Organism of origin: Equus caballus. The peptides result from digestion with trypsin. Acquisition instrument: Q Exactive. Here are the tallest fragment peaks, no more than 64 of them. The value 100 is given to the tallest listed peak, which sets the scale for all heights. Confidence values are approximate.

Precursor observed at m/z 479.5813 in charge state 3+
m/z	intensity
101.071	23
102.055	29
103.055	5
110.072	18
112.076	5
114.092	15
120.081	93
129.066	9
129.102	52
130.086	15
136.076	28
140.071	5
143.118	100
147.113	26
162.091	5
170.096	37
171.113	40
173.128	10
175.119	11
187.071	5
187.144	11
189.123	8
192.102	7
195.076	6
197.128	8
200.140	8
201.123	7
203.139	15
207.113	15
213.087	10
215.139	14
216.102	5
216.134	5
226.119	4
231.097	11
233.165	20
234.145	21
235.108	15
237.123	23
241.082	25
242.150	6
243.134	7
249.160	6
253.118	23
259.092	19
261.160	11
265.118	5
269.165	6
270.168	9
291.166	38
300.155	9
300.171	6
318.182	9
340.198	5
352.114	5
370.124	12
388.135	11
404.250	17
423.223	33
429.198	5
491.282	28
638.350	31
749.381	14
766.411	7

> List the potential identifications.
1. GIEEELQFSLGSK [99%]

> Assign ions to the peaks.
147.113  y1
234.145  y2
291.166  y3
404.250  y4
491.282  y5
638.350  y6
766.411  y7
171.113  b2
300.155  b3
429.198  b4
129.102  y1-H2O
130.086  y1-NH3
216.134  y2-H2O
749.381  y7-NH3
143.118  a2
173.128  int SL-CO
201.123  int SL
207.113  int FS-CO
215.139  int IE-CO
231.097  int EE-CO
235.108  int FS
241.082  int EE-H2O
242.150  int LQ
243.134  int IE
259.092  int EE
370.124  int EEE-H2O
388.135  int EEE
101.071  imm Q
102.055  imm E
120.081  imm F

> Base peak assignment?
m/z 143.118 is assigned as a2, that is, the first 2 residues (GI), charge 1+, minus CO.

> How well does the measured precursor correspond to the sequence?
The expected m/z is 479.5804, making the error +1.8 ppm.

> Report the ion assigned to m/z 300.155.
m/z: 300.155 | Ion: b3 | Description: the first 3 residues (GIE), charge 1+